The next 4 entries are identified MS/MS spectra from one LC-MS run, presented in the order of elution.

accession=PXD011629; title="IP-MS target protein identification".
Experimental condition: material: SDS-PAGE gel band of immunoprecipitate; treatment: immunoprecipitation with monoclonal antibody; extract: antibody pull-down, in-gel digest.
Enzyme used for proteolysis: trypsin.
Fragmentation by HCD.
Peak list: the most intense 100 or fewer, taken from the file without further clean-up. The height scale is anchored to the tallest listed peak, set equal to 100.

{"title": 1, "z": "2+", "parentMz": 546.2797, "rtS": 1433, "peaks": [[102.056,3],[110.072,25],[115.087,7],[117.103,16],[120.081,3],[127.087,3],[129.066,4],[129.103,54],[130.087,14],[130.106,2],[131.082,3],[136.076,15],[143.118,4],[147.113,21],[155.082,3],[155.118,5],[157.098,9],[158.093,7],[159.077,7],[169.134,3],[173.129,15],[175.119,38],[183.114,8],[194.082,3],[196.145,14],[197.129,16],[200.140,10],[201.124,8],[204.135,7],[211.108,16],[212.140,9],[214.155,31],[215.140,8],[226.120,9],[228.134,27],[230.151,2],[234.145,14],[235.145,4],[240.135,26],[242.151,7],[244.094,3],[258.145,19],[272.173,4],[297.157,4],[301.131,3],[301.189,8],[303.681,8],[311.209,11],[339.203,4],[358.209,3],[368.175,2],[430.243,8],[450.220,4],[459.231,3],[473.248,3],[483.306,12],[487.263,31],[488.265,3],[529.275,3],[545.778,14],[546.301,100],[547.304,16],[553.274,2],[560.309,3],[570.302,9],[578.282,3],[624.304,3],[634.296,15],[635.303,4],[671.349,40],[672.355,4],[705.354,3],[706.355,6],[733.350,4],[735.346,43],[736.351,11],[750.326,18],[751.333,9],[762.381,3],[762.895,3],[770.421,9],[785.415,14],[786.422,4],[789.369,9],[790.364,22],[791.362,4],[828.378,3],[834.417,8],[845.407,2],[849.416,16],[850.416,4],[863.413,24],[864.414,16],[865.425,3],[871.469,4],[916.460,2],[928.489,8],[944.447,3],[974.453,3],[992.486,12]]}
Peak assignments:
y1 175.119
y4 430.243
y5 487.263
y6 634.296
y7 735.346
y7²⁺ 368.175
y8 834.417
y10 992.486
b2 157.098
b3 258.145
y1-NH3 158.093
y6-CH4SO 570.302
y7-CH4SO 671.349
y8-CH4SO 770.421
y9-CH4SO 871.469
y9-H2O²⁺ 459.231
y10-CH4SO 928.489
b3-H2O 240.135
b4-H2O 339.203
a2 129.103
a3 230.151
a2+i 130.106
y5+i 488.265
y6+i 635.303
y7-CH4SO+i 672.355
y7+i 736.351
Sequences that fit: {"VGTVTM[Oxidation]GPSAR": "99%"}

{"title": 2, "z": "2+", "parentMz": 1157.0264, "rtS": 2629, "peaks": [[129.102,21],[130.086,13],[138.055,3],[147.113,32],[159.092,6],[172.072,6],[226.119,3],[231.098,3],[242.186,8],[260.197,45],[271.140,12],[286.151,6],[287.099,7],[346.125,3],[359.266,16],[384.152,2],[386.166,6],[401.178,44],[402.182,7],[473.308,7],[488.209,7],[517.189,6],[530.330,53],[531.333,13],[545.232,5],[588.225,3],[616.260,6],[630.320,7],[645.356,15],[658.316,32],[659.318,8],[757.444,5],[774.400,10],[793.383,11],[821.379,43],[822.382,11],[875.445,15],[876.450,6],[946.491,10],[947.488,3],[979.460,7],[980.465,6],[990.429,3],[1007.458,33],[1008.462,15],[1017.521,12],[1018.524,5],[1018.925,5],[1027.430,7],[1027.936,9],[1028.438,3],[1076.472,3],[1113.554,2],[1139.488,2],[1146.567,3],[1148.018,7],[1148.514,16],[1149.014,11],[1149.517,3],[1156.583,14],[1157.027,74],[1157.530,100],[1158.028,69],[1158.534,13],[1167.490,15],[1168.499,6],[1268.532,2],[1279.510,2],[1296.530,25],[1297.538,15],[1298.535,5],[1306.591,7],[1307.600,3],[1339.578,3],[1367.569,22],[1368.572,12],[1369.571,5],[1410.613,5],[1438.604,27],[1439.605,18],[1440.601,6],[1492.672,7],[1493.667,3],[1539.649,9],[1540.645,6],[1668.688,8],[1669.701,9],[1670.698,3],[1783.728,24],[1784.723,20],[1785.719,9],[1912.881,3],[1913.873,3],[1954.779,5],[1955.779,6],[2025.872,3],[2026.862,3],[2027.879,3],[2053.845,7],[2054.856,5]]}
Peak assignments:
y1 147.113
y2 260.197
y3 359.266
y4 473.308
y5 530.330
y6 645.356
y7 774.400
y8 875.445
y9 946.491
y10 1017.521
y11 1146.567
y12 1306.591
y13 1492.672
y17 1912.881
b2 286.151
b3 401.178
b4 488.209
b5 545.232
b6 658.316
b7 821.379
b8 1007.458
b9 1167.490
b10 1296.530
b11 1367.569
b12 1438.604
b13 1539.649
b14 1668.688
b15 1783.728
b17 1954.779
b18 2053.845
b18²⁺ 1027.430
y1-H2O 129.102
y1-NH3 130.086
y2-H2O 242.186
b3-NH3 384.152
b8-NH3 990.429
b10-NH3 1279.510
b18-NH3²⁺ 1018.925
a6 630.320
a7 793.383
a8 979.460
a9 1139.488
a10 1268.532
a11 1339.578
a12 1410.613
a18 2025.872
p-H2O²⁺ 1148.018
p-NH3²⁺ 1148.514
p²⁺ 1157.027
GN internal 172.072
TE internal 231.098
GNV internal 271.140
DGN internal 287.099
TED internal 346.125
DGNV internal 386.166
W immonium 159.092
b3+i 402.182
y5+i 531.333
b6+i 659.318
b7+i 822.382
y8+i 876.450
y9+i 947.488
a8+i 980.465
b8+i 1008.462
y10+i 1018.524
b18²⁺+i 1027.936
b18²⁺+2i 1028.438
p-NH3²⁺+i 1149.014
p-NH3²⁺+2i 1149.517
p²⁺+i 1157.530
p²⁺+2i 1158.028
p²⁺+3i 1158.534
b9+i 1168.499
b10+i 1297.538
b10+2i 1298.535
y12+i 1307.600
b11+i 1368.572
b11+2i 1369.571
b12+i 1439.605
b12+2i 1440.601
y13+i 1493.667
b13+i 1540.645
b14+i 1669.701
b14+2i 1670.698
b15+i 1784.723
b15+2i 1785.719
y17+i 1913.873
b17+i 1955.779
a18+i 2026.862
a18+2i 2027.879
b18+i 2054.856
Sequences that fit: {"REDSGLYWC[Carbamidomethyl]EAATEDGNVLK": "99%"}

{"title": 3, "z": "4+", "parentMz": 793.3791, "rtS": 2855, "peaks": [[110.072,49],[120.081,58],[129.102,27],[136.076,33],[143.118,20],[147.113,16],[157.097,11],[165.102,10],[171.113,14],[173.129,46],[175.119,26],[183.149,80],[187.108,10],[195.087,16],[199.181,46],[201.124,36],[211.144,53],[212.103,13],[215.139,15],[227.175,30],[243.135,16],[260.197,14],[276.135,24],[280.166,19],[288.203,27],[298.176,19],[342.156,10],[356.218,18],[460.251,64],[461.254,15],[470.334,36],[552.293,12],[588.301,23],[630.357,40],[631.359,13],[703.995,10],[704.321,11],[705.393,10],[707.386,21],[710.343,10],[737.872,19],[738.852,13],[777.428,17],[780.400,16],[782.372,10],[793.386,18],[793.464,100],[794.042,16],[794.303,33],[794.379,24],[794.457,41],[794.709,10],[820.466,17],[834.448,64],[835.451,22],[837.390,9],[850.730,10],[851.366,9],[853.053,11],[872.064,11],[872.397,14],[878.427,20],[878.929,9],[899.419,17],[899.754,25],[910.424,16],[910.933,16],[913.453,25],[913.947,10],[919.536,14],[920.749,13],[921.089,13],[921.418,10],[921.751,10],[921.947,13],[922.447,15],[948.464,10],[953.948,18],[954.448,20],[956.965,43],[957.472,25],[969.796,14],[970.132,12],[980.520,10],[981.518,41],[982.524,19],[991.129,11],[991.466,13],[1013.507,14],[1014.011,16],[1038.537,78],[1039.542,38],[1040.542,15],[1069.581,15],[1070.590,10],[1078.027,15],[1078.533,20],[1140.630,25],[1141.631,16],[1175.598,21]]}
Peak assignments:
y1 175.119
y4 460.251
y6 630.357
y7 777.428
y8 834.448
y9 981.518
y10 1038.537
y11 1175.598
y11²⁺ 588.301
y13²⁺ 710.343
y14²⁺ 738.852
y15²⁺ 782.372
y18²⁺ 910.424
y19²⁺ 953.948
y26³⁺ 920.749
b2 201.124
b3 298.176
b9 980.520
y16-H2O²⁺ 837.390
y18-CH4SO²⁺ 878.427
y19-CH4SO²⁺ 921.947
b3-H2O 280.166
a2 173.129
GL-CO internal 143.118
GL internal 171.113
PL-CO internal 183.149
GH internal 195.087
PL internal 211.144
FGH internal 342.156
PLFGH internal 552.293
H immonium 110.072
F immonium 120.081
y4+i 461.254
y6+i 631.359
y8+i 835.451
y18-CH4SO²⁺+i 878.929
y18²⁺+i 910.933
y26³⁺+i 921.089
y26³⁺+2i 921.418
y26³⁺+3i 921.751
y19-CH4SO²⁺+i 922.447
y19²⁺+i 954.448
y9+i 982.524
y10+i 1039.542
y10+2i 1040.542
Sequences that fit: {"ISPLFGHLDM[Oxidation]HSGAQSGPM[Oxidation]HGFGFGLPTSR": "99%"}

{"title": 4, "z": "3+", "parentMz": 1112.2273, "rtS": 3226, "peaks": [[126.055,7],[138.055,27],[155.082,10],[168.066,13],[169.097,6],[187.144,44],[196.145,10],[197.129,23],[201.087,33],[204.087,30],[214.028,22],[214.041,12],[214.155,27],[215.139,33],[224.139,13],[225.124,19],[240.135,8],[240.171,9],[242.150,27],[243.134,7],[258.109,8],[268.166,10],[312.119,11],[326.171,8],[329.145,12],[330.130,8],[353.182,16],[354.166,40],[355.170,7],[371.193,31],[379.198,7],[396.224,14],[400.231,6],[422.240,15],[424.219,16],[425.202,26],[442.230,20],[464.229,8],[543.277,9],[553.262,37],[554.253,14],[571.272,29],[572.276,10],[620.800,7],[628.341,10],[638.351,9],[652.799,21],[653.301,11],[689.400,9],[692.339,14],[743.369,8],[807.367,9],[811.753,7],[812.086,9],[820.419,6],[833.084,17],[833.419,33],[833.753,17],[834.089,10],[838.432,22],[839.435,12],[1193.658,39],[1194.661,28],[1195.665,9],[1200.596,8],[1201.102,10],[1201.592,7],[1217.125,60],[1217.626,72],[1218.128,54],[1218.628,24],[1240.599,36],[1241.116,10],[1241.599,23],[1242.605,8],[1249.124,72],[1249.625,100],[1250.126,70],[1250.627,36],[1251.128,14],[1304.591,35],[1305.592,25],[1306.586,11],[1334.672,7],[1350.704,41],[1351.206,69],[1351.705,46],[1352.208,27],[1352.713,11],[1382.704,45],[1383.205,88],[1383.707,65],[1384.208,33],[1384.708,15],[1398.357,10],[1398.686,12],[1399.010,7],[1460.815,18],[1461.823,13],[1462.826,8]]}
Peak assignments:
y4 464.229
y6 692.339
y7 807.367
y11 1304.591
y11²⁺ 652.799
y21²⁺ 1200.596
y22²⁺ 1249.124
y25²⁺ 1382.704
b2 242.150
b3 371.193
b4 442.230
b5 571.272
b8 838.432
y4-CH4SO 400.231
y6-CH4SO 628.341
y7-CH4SO 743.369
y11-CH4SO 1240.599
y11-CH4SO²⁺ 620.800
y22-CH4SO²⁺ 1217.125
y25-CH4SO²⁺ 1350.704
b2-H2O 224.139
b2-NH3 225.124
b3-H2O 353.182
b3-NH3 354.166
b4-H2O 424.219
b4-NH3 425.202
b5-H2O 553.262
b8-H2O 820.419
a2 214.155
a5 543.277
PG internal 155.082
IT-CO internal 187.144
PV internal 197.129
EA internal 201.087
IT internal 215.139
LE internal 243.134
PGL internal 268.166
EAE-H2O internal 312.119
EAE internal 330.130
PPVQ internal 422.240
b3-NH3+i 355.170
b5+i 572.276
y11²⁺+i 653.301
b8+i 839.435
y21²⁺+i 1201.102
y22-CH4SO²⁺+i 1217.626
y22-CH4SO²⁺+2i 1218.128
y22-CH4SO²⁺+3i 1218.628
y11-CH4SO+i 1241.599
y11-CH4SO+2i 1242.605
y22²⁺+i 1249.625
y22²⁺+2i 1250.126
y22²⁺+3i 1250.627
y11+i 1305.592
y11+2i 1306.586
y25-CH4SO²⁺+i 1351.206
y25-CH4SO²⁺+2i 1351.705
y25-CH4SO²⁺+3i 1352.208
y25²⁺+i 1383.205
y25²⁺+2i 1383.707
y25²⁺+3i 1384.208
Sequences that fit: {"QLEAEPGLPPVQPVFITVDPERDDVEAM[Oxidation]AR": "90%"}